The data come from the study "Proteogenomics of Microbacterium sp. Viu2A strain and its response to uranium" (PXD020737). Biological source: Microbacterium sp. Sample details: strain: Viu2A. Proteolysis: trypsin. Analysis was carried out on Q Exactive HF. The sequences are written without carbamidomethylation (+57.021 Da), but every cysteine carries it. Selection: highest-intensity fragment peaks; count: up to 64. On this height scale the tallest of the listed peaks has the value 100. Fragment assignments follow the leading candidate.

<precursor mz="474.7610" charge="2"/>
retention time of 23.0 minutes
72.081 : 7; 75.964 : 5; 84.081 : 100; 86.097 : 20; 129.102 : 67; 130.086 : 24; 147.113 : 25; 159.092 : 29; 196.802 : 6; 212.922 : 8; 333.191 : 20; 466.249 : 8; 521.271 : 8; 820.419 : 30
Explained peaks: 147.113: y1 +K; 333.191: y2 +W; 521.271: y4 +ST; 820.419: y7 +GEI; 129.102: y1-H2O; 130.086: y1-NH3; 466.249: precursor-NH3^2+; 84.081: imm(K-NH3); 86.097: imm(L/I); 159.092: imm(W)
Possible peptides:
- KGEISTWK	near certain
Modifications: none
Formula: C43H69N11O13
Precursor error: -0.2 ppm
Backbone bonds with an ion: 4 of 7
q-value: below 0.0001
Neutral mass: 947.507 Da
Order not fixed by the main ion series: G2-I4, S5-T6